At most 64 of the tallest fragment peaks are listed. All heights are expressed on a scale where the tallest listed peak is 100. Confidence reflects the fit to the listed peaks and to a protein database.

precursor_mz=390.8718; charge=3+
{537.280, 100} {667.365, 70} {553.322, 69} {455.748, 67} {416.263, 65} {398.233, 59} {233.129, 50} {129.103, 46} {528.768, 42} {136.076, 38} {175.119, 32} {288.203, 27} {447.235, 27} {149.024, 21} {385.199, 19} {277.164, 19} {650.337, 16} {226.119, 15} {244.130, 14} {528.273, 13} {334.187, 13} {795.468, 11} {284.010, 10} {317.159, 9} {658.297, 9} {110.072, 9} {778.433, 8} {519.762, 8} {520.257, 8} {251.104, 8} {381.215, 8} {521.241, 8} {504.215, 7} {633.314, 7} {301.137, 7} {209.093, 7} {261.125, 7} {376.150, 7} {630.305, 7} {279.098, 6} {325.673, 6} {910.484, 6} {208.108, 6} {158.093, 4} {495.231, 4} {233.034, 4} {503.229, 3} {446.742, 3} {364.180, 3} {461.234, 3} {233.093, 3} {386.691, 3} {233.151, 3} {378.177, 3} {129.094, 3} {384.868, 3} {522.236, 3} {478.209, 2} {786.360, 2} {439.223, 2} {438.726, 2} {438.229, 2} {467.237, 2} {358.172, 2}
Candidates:
  PYDKNHQIR (prob. 99%)
Matched intensity: 78%
Backbone bonds with an ion: 8 of 8
Organism: Homo sapiens
Stretches of unproven order: none
Fragment assignments:
ion	m/z
imm(H)	110.072
imm(Y)	136.076
y1-NH3	158.093
y1	175.119
a2	233.129
int DK	244.130
int YD-CO	251.104
b2	261.125
y4 2+	277.164
int YD	279.098
y2	288.203
b5-NH3 2+	301.137
y5-NH3 2+	325.673
y5 2+	334.187
int DKN	358.172
b3	376.150
b6 2+	378.177
p-H2O 3+	384.868
p-NH3 3+	385.199
y6 2+	398.233
y3	416.263
y7-H2O 2+	446.742
y7-NH3 2+	447.235
y7 2+	455.748
int DKNH	495.231
y8-H2O 2+	528.273
y8-NH3 2+	528.768
y8 2+	537.280
y4	553.322
y5-NH3	650.337
y5	667.365
y6-NH3	778.433
y7	910.484

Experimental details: In terms of species, the sample is from Homo sapiens. The data were collected using HCD fragmentation.